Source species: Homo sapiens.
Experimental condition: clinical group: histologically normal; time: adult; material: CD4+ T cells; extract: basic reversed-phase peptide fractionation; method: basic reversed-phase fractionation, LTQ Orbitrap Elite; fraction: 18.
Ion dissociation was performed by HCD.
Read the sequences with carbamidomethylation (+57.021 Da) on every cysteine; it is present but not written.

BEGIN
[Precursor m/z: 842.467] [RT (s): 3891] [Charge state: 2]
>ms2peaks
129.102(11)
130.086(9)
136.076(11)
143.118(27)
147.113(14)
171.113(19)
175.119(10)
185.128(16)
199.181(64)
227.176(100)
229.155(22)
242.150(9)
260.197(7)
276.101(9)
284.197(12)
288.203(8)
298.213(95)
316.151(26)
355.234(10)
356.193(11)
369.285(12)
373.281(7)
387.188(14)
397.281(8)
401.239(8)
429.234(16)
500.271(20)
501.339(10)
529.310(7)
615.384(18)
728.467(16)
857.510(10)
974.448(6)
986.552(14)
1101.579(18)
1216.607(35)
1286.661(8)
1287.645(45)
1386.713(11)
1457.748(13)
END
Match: LLAVAN[Deamidated]DEELNQLLK (90%)
Modifications: deamidation on N6
Explained intensity: 79%
Residues whose order the peaks leave open: none
What each peak is: 227.176 = b2 | 298.213 = b3 | 199.181 = a2 | 1287.645 = y11 | 1216.607 = y10 | 143.118 = internal AV-CO | 171.113 = internal AV | 615.384 = y5 | 1101.579 = y9 | 185.128 = internal LA | 728.467 = y6 | 986.552 = y8 | 147.113 = y1 | 1457.748 = y13 | 284.197 = internal LAV | 369.285 = a4 | 1386.713 = y12 | 129.102 = y1-H2O | 356.193 = internal LNQ | 355.234 = internal QLL | 501.339 = y4 | 857.510 = y7 | 130.086 = y1-NH3 | 242.150 = internal QL | 397.281 = b4 | 373.281 = y3 | 260.197 = y2